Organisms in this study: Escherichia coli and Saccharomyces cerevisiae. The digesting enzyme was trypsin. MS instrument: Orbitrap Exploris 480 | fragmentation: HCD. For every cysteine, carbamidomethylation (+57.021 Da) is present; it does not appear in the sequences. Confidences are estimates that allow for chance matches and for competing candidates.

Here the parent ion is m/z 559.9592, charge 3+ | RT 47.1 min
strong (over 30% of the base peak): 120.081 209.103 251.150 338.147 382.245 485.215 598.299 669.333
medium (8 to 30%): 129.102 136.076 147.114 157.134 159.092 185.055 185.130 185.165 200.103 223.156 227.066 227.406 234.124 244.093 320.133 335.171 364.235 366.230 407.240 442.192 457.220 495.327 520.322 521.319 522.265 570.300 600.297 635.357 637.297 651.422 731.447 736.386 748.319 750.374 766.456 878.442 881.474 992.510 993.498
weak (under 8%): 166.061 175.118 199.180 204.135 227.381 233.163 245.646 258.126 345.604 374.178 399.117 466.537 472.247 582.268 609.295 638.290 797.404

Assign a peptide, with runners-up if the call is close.
HAEFLAQDDGVIHLL [almost certain, 99%]

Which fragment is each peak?
- immonium F, 120.081
- internal LA-CO, 157.134
- internal LA, 185.130
- internal AQ, 200.103
- b2, 209.103
- internal IH-CO, 223.156
- internal QD, 244.093
- internal IH, 251.150
- b3-H2O, 320.133
- b6(2+), 335.171
- b3, 338.147
- y3-H2O, 364.235
- y3, 382.245
- internal GVIH, 407.240
- a4, 457.220
- b4, 485.215
- y4, 495.327
- a5, 570.300
- b5, 598.299
- y6, 651.422
- b6, 669.333
- b7, 797.404
- y8, 881.474
- y9-NH3, 992.510

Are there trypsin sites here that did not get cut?
The peptide contains none.

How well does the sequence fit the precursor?
Calculated m/z: 559.9580; error: +2.1 ppm.

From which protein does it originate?
Universal stress protein G (uspG, Q8XBT3, Escherichia coli), residues 23 to 37.

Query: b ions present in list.
b2, b3, b4, b5, b6 and b7.